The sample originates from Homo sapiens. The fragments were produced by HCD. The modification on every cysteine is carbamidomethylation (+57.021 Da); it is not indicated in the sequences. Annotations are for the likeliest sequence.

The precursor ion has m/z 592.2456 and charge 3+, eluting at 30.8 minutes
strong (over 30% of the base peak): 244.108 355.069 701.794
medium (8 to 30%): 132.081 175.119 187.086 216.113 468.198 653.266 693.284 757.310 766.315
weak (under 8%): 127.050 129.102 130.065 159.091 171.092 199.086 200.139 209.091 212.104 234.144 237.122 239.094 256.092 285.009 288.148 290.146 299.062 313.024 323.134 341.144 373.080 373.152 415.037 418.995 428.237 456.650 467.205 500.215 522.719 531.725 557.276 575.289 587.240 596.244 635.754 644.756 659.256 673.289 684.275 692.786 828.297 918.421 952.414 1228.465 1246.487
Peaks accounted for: W immonium at 159.09, y1 at 175.12, internal PN at 212.10, a2 at 216.11, b2 at 244.11, y4^2 at 288.15, y2 at 290.15, internal EPN-H2O at 323.13, internal EPN at 341.14, b3 at 373.15, y3-H2O at 428.24, y7^2 at 467.21, y11^3 at 468.20, y8-H2O^2 at 522.72, y8^2 at 531.73, y4-H2O at 557.28, y4 at 575.29, y9-H2O^2 at 587.24, y9^2 at 596.24, y10-NH3^2 at 644.76, y10^2 at 653.27, y5-NH3 at 673.29, y11-H2O^2 at 692.79, y11-NH3^2 at 693.28, y11^2 at 701.79, y12-H2O^2 at 757.31, y12^2 at 766.32
Assignment: GWEPNEENEDERDR
Estimated probability: 99%
Mods: none
Theoretical neutral mass: 1773.7190 Da
Intensity explained: 71%
Taxon: Homo sapiens
Order not shown by the fragments: G1-W2, N8-D10, E11-R12